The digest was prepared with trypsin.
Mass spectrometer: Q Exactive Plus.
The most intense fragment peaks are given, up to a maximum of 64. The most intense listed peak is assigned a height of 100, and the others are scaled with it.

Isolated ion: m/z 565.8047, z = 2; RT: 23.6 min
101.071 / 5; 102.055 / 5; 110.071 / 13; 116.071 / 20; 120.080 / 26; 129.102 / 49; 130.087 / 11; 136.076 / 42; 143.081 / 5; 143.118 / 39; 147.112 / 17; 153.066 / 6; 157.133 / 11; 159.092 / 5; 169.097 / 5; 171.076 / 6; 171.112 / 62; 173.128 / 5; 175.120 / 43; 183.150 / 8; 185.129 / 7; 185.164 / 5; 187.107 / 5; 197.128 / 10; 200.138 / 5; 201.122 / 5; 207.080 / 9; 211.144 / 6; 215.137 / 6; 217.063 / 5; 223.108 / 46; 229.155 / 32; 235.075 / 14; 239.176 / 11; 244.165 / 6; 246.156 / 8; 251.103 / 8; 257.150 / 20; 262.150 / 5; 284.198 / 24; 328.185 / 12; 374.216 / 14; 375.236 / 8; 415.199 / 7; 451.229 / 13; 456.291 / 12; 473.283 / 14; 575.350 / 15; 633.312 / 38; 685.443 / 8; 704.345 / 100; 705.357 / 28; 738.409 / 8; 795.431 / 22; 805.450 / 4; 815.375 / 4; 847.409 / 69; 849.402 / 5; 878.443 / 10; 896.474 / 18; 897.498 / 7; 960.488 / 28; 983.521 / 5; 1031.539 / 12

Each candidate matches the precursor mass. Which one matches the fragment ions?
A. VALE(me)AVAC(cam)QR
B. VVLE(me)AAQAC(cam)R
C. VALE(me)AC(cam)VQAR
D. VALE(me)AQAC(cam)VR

C.

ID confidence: highly likely, 90%
What each peak is: Q immonium (101.071) | a2 (143.118) | int. AL-CO (157.133) | b2 (171.112) | y1 (175.120) | int. AL (185.129) | int. LE(me)-CO (229.155) | y2 (246.156) | int. LE(me) (257.150) | b3 (284.198) | int. ALE(me) (328.185) | y3 (374.216) | y7-H2O++ (415.199) | y4 (473.283) | y5 (633.312) | y6 (704.345) | y7 (847.409) | y8 (960.488) | y9 (1031.539)